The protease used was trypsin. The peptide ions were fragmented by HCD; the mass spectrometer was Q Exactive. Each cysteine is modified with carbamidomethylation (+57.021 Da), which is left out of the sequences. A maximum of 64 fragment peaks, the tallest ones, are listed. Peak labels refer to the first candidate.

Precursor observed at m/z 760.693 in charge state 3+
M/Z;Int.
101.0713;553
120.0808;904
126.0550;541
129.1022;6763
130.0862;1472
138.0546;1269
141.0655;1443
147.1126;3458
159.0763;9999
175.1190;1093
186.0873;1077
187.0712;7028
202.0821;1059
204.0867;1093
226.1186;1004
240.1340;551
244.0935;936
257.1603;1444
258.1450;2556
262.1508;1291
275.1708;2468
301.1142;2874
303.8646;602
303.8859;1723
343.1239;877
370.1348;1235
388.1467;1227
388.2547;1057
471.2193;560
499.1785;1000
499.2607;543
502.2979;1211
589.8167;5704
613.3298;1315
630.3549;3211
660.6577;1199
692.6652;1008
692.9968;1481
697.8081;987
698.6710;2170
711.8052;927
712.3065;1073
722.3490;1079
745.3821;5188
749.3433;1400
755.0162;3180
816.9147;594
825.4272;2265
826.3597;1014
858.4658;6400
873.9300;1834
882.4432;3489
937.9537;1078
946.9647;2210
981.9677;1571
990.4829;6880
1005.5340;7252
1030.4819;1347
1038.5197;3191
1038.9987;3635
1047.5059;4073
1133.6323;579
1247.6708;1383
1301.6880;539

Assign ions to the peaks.
147.11 [y1 +K], 275.17 [y2 +Q], 388.25 [y3 +L], 502.30 [y4 +N], 630.35 [y5 +Q], 745.38 [y6 +D], 858.47 [y7 +L], 1005.53 [y8 +F], 1133.63 [y9 +K], 1247.67 [y10 +N], 825.43 [y13^2 +CNK], 882.44 [y14^2 +N], 946.96 [y15^2 +E], 990.48 [y16^2 +S], 660.66 [y16^3], 1047.51 [y17^2 +N], 698.67 [y17^3], 722.35 [y18^3 +A], 187.07 [b2 +DA], 301.11 [b3 +N], 388.15 [b4 +S], 711.81 [b12^2], 129.10 [y1-H2O], 130.09 [y1-NH3], 257.16 [y2-H2O], 258.15 [y2-NH3], 613.33 [y5-NH3], 816.91 [y13-NH3^2], 873.93 [y14-NH3^2], 937.95 [y15-H2O^2], 981.97 [y16-NH3^2], 1039.00 [y17-NH3^2], 370.13 [b4-H2O], 499.18 [b5-H2O], 159.08 [a2], 755.02 [p-NH3^3], 186.09 [int AN], 202.08 [int NS], 244.09 [int EN], 471.22 [int LDQN], 101.07 [imm Q], 120.08 [imm F], 712.31 [b12^2 M+1]

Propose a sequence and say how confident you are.
  DANSENCNKNKFLDQNLQK (99%)